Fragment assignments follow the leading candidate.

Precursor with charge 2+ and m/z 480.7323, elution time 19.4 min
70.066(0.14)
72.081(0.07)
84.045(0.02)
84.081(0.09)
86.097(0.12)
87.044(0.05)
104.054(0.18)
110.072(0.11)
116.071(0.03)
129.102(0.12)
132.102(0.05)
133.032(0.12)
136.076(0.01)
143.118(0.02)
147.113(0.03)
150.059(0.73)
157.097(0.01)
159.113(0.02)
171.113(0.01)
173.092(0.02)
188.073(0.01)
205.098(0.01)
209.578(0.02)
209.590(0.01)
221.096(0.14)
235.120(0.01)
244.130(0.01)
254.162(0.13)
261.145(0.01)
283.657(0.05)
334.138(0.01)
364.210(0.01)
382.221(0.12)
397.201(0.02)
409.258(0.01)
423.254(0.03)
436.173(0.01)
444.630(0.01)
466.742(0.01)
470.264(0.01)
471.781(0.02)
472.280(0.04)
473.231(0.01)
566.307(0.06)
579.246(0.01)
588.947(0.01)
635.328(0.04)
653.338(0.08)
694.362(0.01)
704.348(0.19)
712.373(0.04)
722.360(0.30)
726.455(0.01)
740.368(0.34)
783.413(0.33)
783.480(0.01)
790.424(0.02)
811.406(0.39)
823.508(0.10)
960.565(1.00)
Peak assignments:
70.066: P immonium
84.045: Q-NH3 immonium
104.054: M immonium
150.059: y(1)
221.096: y(2)
254.162: b(2)
283.657: b(5)²⁺
364.210: b(3)-H2O
382.221: b(3)
397.201: b(8)-H2O²⁺
566.307: b(5)
579.246: y(6)
635.328: b(6)-H2O
653.338: b(6)
712.373: a(7)
722.360: b(7)-H2O
740.368: b(7)
783.413: a(8)
811.406: b(8)
Peptide call: RPQPSSSAM
Certainty: 99%
Other candidates: none in contention
Formula: C38H65N13O14S | Theoretical neutral mass: 959.4495 Da | Precursor mass error: +0.6 ppm | Explained intensity: 56% | Backbone bonds with an ion: 6 of 8

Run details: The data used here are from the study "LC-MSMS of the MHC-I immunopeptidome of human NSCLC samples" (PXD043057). Species: Homo sapiens. Conditions of this sample: material: lung tumor tissue; clinical group: non-small cell lung carcinoma; extract: MHC class I immunoprecipitation (W6/32), eluted peptides. Data were acquired on peptides that had not been treated with a protease. For these measurements the instrument was orbitrap.